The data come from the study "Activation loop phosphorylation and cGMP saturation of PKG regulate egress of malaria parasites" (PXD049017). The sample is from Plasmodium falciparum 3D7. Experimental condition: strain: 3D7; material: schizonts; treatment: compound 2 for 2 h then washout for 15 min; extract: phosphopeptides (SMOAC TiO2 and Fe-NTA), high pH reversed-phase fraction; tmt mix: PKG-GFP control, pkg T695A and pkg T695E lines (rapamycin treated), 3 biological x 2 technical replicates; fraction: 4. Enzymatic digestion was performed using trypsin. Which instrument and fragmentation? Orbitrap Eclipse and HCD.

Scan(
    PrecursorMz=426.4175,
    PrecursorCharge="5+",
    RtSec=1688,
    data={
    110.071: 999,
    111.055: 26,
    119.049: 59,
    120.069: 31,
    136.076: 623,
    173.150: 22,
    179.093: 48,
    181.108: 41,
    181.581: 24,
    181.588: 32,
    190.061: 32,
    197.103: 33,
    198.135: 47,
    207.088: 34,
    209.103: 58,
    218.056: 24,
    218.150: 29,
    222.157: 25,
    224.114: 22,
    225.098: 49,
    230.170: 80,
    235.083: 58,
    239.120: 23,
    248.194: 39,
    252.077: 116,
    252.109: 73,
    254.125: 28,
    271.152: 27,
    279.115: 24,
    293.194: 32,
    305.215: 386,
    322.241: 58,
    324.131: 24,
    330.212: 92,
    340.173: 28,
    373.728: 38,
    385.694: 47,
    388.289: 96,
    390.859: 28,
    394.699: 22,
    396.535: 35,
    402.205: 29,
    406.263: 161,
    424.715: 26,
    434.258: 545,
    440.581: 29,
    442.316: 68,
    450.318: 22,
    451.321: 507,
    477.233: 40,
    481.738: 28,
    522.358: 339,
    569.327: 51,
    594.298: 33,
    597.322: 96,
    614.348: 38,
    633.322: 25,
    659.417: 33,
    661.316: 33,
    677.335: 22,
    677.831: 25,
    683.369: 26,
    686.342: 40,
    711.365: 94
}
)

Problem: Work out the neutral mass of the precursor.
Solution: With 1.00728 as the proton mass, (m/z − 1.00728) × 5 = 2127.051 Da.

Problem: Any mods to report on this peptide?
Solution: Yes. What should be reported: a TMTpro tag on the N-terminus, phosphorylation on S7 and a TMTpro tag on K12.

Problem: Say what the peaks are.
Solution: 451.321 (y1) | 522.358 (y2) | 659.417 (y3) | 330.212 (y3++) | 373.728 (y4++) | 434.258 (b1) | 597.322 (b2) | 711.365 (b3) | 424.715 (b4++) | 481.738 (b5++) | 594.298 (b7-H3PO4++) | 686.342 (b9-H3PO4++) | 406.263 (a1) | 569.327 (a2) | 683.369 (a3) | 181.108 (HA-CO internal) | 197.103 (SH-CO internal) | 207.088 (SH-H2O internal) | 209.103 (HA internal) | 224.114 (NH-CO internal) | 225.098 (SH internal) | 252.109 (NH internal) | 271.152 (NR internal) | 110.071 (immonium H) | 136.076 (immonium Y) | 305.215 (whole tag)

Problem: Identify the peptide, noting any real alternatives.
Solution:
1. [+304.2071]-EYNHNRS[+79.9663]PSHAK[+304.2071] [98%]